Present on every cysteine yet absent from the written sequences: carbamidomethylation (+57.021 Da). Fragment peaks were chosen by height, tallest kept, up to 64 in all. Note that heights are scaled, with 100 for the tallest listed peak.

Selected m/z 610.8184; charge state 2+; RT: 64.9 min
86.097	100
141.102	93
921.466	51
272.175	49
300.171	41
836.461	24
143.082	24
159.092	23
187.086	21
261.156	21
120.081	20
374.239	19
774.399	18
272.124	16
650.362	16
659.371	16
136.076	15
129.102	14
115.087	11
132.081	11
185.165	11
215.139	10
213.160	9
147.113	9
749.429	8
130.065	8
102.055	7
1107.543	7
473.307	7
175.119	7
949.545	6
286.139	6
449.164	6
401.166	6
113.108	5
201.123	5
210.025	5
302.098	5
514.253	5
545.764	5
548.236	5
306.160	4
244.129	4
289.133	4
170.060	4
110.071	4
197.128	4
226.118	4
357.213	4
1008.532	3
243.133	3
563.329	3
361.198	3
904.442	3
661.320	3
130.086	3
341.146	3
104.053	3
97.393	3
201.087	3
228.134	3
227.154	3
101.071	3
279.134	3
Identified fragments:
ion	m/z
imm. L/I	86.097
y8	921.466
a2	272.175
b2	300.171
imm. W	159.092
y2	261.156
imm. F	120.081
y3	374.239
y7	774.399
y6	659.371
y1-H2O	129.102
internal-VL-CO	185.165
internal-VL	213.160
y1	147.113
imm. E	102.055
y9	1107.543
y4	473.307
internal-GEV	286.139
internal-FDGE	449.164
internal-DGEV	401.166
internal-DGE	302.098
y9-NH3 2+	545.764
y2-NH3	244.129
y3-NH3	357.213
y8-NH3	904.442
y1-NH3	130.086
internal-LN	228.134
Ranking: {"IWFDGEVLNK": 0.99}
PTMs: none
Chemical formula: C58H85N13O16
Theoretical neutral mass: 1219.6237 Da
Matched intensity: 57%
Measured neutral mass: 1219.622 Da
Residues the ladder does not order: G5-E6

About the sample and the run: The sample originates from Porites lobata. Sample details: material: coral fragment; extract: host S9 post-mitochondrial protein fraction, tryptic digest. Proteins were proteolysed with trypsin. Instrument used: Q Exactive. Fragmentation used: HCD.